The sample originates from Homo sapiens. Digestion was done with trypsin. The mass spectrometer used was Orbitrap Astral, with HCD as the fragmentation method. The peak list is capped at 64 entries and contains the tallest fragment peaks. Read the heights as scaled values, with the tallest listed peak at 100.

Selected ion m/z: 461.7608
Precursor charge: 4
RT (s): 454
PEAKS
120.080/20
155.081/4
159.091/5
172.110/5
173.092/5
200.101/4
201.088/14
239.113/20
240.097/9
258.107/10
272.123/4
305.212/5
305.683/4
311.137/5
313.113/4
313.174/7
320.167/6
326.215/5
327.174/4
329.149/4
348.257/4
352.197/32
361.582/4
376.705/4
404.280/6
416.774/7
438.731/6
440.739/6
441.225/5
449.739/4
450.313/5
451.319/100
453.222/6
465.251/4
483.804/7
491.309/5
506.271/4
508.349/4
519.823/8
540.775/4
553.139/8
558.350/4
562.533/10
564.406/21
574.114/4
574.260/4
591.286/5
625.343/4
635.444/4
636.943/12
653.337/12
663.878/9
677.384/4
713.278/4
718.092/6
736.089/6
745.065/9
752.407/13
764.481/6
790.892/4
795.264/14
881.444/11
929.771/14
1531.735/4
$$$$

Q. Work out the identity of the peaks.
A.
ion	m/z
y1 +K(+304.21)	451.319
y2 +L	564.406
y3 +A	635.444
y4 +E	764.481
b2 +TH	239.113
b3 +L	352.197
b5 +PG	506.271
b6 +F	653.337
b6++	327.174
b7 +V	752.407
b7++	376.705
b8 +E	881.444
b8++	441.225
b10++ +QA	540.775
a6	625.343
PG internal	155.081
AE-CO internal	173.092
QA internal	200.101
AE internal	201.088
EQ-H2O internal	240.097
EQ internal	258.107
AEA internal	272.123
imm. F	120.080
tag ion	305.212

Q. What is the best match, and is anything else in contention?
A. THLPGFVEQAEALK(+304.21)
Chance of being right: 99%

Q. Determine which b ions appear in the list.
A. b2, b3, b5, b6, b7, b8 and b10.

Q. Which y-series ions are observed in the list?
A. y1, y2, y3 and y4.

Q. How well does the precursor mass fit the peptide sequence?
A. Theoretical m/z = 461.7614, thus error = -1.3 ppm.